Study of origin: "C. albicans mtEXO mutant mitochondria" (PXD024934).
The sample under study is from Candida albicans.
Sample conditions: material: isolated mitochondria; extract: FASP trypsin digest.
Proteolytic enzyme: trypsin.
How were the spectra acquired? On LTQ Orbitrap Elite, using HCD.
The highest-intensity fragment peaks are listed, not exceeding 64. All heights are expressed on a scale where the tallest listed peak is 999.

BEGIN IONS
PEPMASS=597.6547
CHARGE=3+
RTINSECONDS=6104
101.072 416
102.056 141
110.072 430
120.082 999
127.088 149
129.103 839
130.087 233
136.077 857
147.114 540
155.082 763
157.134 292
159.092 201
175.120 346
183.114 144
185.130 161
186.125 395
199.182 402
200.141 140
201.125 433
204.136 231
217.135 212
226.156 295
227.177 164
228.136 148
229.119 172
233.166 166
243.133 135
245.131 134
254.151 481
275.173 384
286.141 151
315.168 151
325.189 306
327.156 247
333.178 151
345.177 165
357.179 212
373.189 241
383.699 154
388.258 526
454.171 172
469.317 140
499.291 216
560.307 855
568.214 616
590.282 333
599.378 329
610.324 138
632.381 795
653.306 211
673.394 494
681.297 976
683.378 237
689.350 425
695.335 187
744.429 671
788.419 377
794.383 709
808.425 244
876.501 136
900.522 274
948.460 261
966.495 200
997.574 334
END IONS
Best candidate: DSNHNLLPGVAIGDIGAK - 99%
Modified residues: none | Chemical formula: C77H127N23O26 | Error: +5.6 ppm | Explained intensity: 48% | Backbone bonds with an ion: 12 of 17 | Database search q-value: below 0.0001 | Stretches of unproven order: D1-H4, G13-D14, G16-A17
Ion assignments: 110.072 -> imm. H, 129.103 -> y(1)-H2O, 130.087 -> y(1)-NH3, 147.114 -> y(1), 200.141 -> y(2)-H2O, 201.125 -> y(2)-NH3, 228.136 -> int(GVA), 254.151 -> int(PGV), 275.173 -> y(3), 286.141 -> int(IGD), 325.189 -> int(PGVA), 357.179 -> int(AIGD), 388.258 -> y(4), 454.171 -> b(4), 499.291 -> y(11)++, 560.307 -> y(6), 568.214 -> b(5), 653.306 -> a(6), 673.394 -> y(7), 681.297 -> b(6), 744.429 -> y(8), 794.383 -> b(7), 900.522 -> y(10), 948.460 -> b(9), 997.574 -> y(11)